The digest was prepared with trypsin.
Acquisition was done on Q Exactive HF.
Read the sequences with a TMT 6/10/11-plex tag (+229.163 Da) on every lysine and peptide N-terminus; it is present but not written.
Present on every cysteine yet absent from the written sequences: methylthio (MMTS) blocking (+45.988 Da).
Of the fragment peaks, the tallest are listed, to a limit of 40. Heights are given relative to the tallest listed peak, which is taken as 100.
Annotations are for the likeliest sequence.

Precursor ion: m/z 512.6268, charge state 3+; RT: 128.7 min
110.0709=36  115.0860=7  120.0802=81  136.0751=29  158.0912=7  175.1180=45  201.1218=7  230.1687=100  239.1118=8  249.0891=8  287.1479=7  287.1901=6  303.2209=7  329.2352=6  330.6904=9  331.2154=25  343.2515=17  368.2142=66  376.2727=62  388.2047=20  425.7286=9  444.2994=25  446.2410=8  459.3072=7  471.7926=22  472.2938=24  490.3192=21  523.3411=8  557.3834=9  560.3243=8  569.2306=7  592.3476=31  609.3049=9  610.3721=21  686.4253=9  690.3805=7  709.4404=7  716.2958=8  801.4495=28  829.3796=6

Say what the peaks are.
120.0802 Imm-F | 158.0912 y1-NH3 | 175.1180 y1 | 230.1687 tag ion | 303.2209 a1 | 331.2154 b1 | 368.2142 y6^2 | 425.7286 y7^2 | 444.2994 b2 | 557.3834 b3 | 560.3243 y4-NH3 | 686.4253 b4 | 801.4495 b5

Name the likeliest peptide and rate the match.
1) TLLEDGTFRVR - 0.99

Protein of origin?
NmrA-like family domain-containing protein 1 (Fragments) (Nmral1, P86172, Rattus norvegicus), residues 19 to 29; number of other genes with the same peptide: 1.

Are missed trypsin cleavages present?
Uncut after R9; total 1.

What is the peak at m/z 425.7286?
m/z 425.7286 = y7^2; the last 7 residues (DGTFRVR), charge 2+.